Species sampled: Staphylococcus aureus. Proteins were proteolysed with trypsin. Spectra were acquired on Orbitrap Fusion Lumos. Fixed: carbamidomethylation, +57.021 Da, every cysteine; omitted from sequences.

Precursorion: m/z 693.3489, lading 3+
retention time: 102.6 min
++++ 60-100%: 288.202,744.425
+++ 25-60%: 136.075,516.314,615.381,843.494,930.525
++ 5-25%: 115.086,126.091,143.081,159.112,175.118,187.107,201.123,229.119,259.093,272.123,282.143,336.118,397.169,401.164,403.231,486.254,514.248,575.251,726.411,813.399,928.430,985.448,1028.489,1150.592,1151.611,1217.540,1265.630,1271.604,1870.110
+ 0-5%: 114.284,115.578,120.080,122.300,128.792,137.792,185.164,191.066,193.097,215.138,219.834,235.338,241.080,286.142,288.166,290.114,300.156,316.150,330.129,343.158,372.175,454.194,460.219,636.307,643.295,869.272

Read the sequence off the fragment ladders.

The precursor, m/z 693.3489 with charge state 3+, has neutral mass 2077.025 Da.

With water plus a proton (19.018) as the starting point, the y ladder from the C-terminus reads:
y1 175.118: +156.100 = R
y2 288.202: +113.084 = L/I
y3 403.231: +115.029 = D
y4 516.314: +113.083 = L/I
y5 615.381: +99.067 = V
y6 744.425: +129.044 = E
y7 843.494: +99.069 = V
y8 930.525: +87.031 = S
y10 1150.592: +220.067 = a gap that fits G + Y (order open)
y11 1265.630: +115.038 = D
Interval from the last y ion to the full peptide (MH+): 812.40 = a gap, left open

b series, reading in from the N-terminus, initial value a proton (1.007):
b2 143.081: +142.074 = tentatively A + A
b3 272.123: +129.042 = E
b4 401.164: +129.041 = E
b5 514.248: +113.084 = L/I
b6 643.295: +129.047 = E
b(n) 813.399: +170.104 = a gap that fits A + V, or G + L/I (order open)
b(n) 928.430: +115.031 = D
b(n) 985.448: +57.018 = G

Given the precursor mass, the b ion at 985.448 and the y ion at 930.525 break bonds that are 163.07 apart: Y

So far the sequence reads (142.074 Da)EELE(170.104 Da)DGYSVEVLDLR, with masses in place of the unread parts. Mass does not tell L from I, so L stands for either.

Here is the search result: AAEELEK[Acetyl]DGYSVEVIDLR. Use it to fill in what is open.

AA accounts for the 142.074 gap (calc. 142.074).
K[Acetyl] accounts for the 170.104 gap (calc. 170.106).
Total: 2077.022 Da calculated, 2077.025 Da from the precursor.

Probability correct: 0.90
Fragment assignments: {"175.118": "y1+", "288.202": "y2+", "403.231": "y3+", "516.314": "y4+", "615.381": "y5+", "744.425": "y6+", "843.494": "y7+", "930.525": "y8+", "1150.592": "y10+", "1265.630": "y11+", "143.081": "b2+", "272.123": "b3+", "401.164": "b4+", "514.248": "b5+", "643.295": "b6+", "813.399": "b7+", "928.430": "b8+", "985.448": "b9+", "726.411": "y6-H2O+", "1217.540": "b11-H2O+", "115.086": "a2+", "486.254": "a5+", "159.112": "int. SV-CO", "187.107": "int. SV", "201.123": "int. VE-CO", "229.119": "int. VE", "241.080": "int. EE-H2O", "259.093": "int. EE", "282.143": "int. EK[Acetyl]-H2O", "286.142": "int. K[Acetyl]D", "300.156": "int. EK[Acetyl]", "316.150": "int. SVE", "330.129": "int. AEE", "336.118": "int. DGY", "343.158": "int. K[Acetyl]DG", "372.175": "int. EEL", "126.091": "imm K(ac)-NH3", "136.075": "imm Y"}